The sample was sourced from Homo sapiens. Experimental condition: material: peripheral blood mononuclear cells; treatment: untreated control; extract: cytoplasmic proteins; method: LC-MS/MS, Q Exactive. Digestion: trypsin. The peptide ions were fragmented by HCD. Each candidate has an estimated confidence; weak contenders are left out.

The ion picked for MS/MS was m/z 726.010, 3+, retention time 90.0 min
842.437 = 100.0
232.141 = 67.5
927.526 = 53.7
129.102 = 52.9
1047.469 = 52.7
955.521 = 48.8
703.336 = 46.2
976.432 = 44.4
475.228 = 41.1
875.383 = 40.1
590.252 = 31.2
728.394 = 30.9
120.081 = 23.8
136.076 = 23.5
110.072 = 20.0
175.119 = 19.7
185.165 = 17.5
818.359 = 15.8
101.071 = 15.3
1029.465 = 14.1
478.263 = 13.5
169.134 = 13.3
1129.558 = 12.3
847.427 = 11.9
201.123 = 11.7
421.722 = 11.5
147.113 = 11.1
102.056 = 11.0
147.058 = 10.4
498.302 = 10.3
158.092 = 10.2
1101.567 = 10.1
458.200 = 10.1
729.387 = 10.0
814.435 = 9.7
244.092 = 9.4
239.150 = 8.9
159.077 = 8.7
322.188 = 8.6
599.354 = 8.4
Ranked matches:
1. [Carbamyl]-VREITENLMATGDLDQDGR - high, 90%
Calculated monoisotopic mass: 2175.0226 Da | Share of listed intensity explained: 47% | Bond coverage: 9 of 18 | Observed mass: 2175.008 Da | Residues whose order the peaks leave open: V1-M9, Q16-D17
Interpreted peaks: 175.12 is y1, 232.14 is y2, 475.23 is y4, 590.25 is y5, 703.34 is y6, 818.36 is y7, 875.38 is y8, 976.43 is y9, 1047.47 is y10, 1129.56 is b9, 158.09 is y1-NH3, 458.20 is y4-NH3, 1029.47 is y10-H2O, 1101.57 is a9, 159.08 is internal-TG, 244.09 is internal-EN, 101.07 is Imm-Q, 102.06 is Imm-E